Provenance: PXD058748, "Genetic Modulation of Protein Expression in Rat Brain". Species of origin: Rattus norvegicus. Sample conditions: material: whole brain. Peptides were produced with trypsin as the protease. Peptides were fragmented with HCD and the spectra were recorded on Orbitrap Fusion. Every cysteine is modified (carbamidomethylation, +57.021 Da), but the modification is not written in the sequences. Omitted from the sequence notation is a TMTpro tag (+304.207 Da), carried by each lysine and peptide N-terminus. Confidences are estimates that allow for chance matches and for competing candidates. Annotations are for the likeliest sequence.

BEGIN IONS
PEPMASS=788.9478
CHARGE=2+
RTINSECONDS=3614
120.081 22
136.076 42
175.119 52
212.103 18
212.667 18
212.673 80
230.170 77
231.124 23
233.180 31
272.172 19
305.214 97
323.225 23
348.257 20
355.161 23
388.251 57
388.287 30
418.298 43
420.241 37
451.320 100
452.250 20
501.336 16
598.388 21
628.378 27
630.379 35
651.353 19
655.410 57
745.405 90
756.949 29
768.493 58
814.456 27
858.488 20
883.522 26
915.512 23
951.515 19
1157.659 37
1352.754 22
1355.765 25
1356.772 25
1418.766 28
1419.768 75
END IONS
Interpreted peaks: Imm-F 120.081; intact tag 305.214; y1 451.320; b1 452.250; b2-CH4SO 501.336; y2 598.388; b3-CH4SO 630.379; y3 655.410; b4-CH4SO 745.405; p-CH4SO(2+) 756.949; y4 768.493; b5-CH4SO 858.488; y5 883.522; b6-CH4SO 915.512
Best hit: M(ox)LEDLGFK
Est. probability: 99%
Close rivals: none found
Mods: oxidation on M1
Chemical formula: C59[13C]14H119N11[15N]4O20S
Bonds covered: 6 of 7
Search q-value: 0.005
From protein: RanBP-type and C3HC4-type zinc finger-containing protein 1 (Rbck1, Q62921)
Species: Rattus norvegicus
Precursor neutral mass: 1575.881 Da
Stretches of unproven order: L2-E3